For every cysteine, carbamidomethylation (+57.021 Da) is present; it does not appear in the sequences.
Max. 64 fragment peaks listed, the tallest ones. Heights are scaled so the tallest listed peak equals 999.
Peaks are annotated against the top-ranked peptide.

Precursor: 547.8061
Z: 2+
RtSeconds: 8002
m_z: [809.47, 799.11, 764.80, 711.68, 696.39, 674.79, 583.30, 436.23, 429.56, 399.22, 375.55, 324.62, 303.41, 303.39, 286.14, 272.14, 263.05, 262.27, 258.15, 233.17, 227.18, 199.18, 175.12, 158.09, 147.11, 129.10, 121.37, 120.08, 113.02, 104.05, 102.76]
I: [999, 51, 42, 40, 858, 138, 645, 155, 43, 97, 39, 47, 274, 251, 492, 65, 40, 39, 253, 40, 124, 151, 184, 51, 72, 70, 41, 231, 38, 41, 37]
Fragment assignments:
ion	m/z
y1 +R	175.12
y3 +FN	436.23
y4 +F	583.30
y5 +L	696.39
y6 +I	809.47
b3 +DGI	286.14
b4 +I	399.22
y1-NH3	158.09
y2-NH3	272.14
a3	258.15
internal II-CO	199.18
internal II	227.18
F immonium	120.08
Sequences that fit: {"DGIILFFNR": 0.99}
Modified residues: none; Molecular formula: C52H79N13O13; Theoretical neutral mass: 1093.5920 Da; Mass error: +5.1 ppm; Intensity explained: 76%; Bond coverage: 5 of 8; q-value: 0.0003; Species: Drosophila melanogaster; Order not shown by the fragments: D1-I3, F7-N8

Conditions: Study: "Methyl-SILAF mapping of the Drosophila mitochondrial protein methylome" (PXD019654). This sample is of Drosophila melanogaster origin. The proteins had been digested by trypsin. Acquired with HCD fragmentation.